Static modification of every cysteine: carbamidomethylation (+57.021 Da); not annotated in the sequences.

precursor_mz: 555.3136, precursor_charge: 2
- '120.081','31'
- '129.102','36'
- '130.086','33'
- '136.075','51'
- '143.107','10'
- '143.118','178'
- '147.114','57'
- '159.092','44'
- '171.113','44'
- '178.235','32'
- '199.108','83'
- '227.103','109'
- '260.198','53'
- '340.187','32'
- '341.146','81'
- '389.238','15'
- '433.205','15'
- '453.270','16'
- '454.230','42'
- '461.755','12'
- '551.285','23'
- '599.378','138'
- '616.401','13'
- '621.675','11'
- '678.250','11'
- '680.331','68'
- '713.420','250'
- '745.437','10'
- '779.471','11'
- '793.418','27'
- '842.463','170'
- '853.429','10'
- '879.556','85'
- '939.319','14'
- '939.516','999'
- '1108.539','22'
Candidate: GLPENPLELK
Confidence in the match: 99%
Intensity explained: 84% | Source protein: DnaJ homolog subfamily C member 17 (LOC113495546, A0A7E5VP39) | Position in protein: 228-237 | Taxon: Trichoplusia ni
Fragment assignments:
y1-H2O: 129.102
y1-NH3: 130.086
a2: 143.118
y1: 147.114
b2: 171.113
int(PE-CO): 199.108
int(PE): 227.103
y2: 260.198
int(LPE): 340.187
int(PEN): 341.146
y3: 389.238
int(PLEL): 453.270
int(LPEN): 454.230
y8-NH3++: 461.755
int(PENPL): 551.285
y5: 599.378
y6: 713.420
y7: 842.463
y8: 939.516

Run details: Species listed for the study: Spodoptera frugiperda and Trichoplusia ni. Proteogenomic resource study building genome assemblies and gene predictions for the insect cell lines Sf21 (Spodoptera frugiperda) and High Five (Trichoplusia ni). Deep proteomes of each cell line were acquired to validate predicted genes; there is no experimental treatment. Experimental condition: strain: High Five; material: cells; extract: tryptic peptides, high pH reversed-phase prefractionated; method: MaxQuant Andromeda peak list, HCD FTMS. Protease used: trypsin. Fragment m/z values are singly charged equivalents where a charge could be assigned, and as recorded otherwise.